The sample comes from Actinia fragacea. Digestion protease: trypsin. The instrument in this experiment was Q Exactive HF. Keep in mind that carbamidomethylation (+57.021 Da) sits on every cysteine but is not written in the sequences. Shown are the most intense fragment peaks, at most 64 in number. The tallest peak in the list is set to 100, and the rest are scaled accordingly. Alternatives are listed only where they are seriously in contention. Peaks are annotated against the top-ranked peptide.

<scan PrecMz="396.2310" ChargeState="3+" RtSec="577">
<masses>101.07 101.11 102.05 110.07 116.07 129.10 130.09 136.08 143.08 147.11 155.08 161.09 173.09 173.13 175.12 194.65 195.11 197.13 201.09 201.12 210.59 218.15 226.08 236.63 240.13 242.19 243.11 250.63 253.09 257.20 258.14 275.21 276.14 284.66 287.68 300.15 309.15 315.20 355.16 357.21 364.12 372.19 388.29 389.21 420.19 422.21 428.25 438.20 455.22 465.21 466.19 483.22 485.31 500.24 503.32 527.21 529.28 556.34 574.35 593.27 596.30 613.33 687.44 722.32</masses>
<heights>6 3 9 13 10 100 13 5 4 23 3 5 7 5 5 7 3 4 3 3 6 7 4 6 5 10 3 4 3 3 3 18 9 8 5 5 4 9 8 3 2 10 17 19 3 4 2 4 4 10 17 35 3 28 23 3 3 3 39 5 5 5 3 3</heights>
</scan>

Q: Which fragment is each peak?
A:
y1 +K 147.11
y2 +K 275.21
y3 +L 388.29
y3 2+ 194.65
y4 +D 503.32
y5 +A 574.35
y5 2+ 287.68
y6 +L 687.44
b2 +KE 258.14
b3 +N 372.19
b4 +Q 500.24
b4 2+ 250.63
b5 +L 613.33
y1-H2O 129.10
y1-NH3 130.09
y2-H2O 257.20
y4-H2O 485.31
y5-H2O 556.34
b2-H2O 240.13
b3-NH3 355.16
b4-NH3 483.22
b5-NH3 596.30
a1 101.11
internal-LK 242.19
internal-NQ 243.11
internal-LAD 300.15
internal-DLK 357.21
internal-ADLK 428.25
imm Q 101.07
imm E 102.05

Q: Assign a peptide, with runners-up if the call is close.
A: KENQLADLKK (confidence 99%)

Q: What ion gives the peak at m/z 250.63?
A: The peak at m/z 250.63 comes from b4 2+, that is, the first 4 residues (KENQ), charge 2+.